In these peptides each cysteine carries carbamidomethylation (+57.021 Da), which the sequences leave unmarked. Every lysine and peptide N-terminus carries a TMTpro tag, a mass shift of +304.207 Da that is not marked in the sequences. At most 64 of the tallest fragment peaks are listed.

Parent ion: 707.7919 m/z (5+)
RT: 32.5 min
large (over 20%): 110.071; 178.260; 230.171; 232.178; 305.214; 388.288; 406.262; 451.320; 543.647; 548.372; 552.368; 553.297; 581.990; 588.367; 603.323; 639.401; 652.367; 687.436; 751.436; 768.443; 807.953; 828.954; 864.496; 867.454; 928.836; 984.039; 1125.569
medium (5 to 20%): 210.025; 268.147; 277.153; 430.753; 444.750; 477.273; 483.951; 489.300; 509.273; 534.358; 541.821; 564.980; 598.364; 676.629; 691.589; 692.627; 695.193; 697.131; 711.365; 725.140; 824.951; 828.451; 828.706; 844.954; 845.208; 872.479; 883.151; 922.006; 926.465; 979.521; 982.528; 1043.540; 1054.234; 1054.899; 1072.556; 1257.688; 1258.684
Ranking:
- TM(+15.99)VVHEKQDDLGKGGNEESTK, probability 0.99
Modified residues: oxidation on M2
Monoisotopic mass: 3533.9142 Da
Precursor error: +2.5 ppm
Intensity explained: 55%
Bonds covered: 16 of 20
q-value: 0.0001
Order not fixed by the main ion series: G12-K13, G14-E17
Assignments:
| m/z | ion |
|---|---|
| 110.071 | imm(H) |
| 305.214 | cleaved tag |
| 406.262 | b1 |
| 444.750 | b5 2+ |
| 451.320 | y1 |
| 483.951 | b7 3+ |
| 489.300 | b2-CH4SO |
| 509.273 | b6 2+ |
| 534.358 | y2-H2O |
| 552.368 | y2 |
| 553.297 | b2 |
| 564.980 | b9 3+ |
| 588.367 | b3-CH4SO |
| 603.323 | b10 3+ |
| 639.401 | y3 |
| 652.367 | b3 |
| 687.436 | b4-CH4SO |
| 751.436 | b4 |
| 768.443 | y4 |
| 807.953 | y10 2+ |
| 864.496 | y11 2+ |
| 883.151 | y16 3+ |
| 922.006 | y12 2+ |
| 928.836 | y17 3+ |
| 979.521 | y13 2+ |
| 1125.569 | y8 |

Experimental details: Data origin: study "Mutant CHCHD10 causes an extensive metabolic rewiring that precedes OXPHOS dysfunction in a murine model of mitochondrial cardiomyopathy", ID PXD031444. The sample is from Mus musculus. The peptides come from proteins digested with trypsin. Setup: Orbitrap Fusion Lumos, HCD.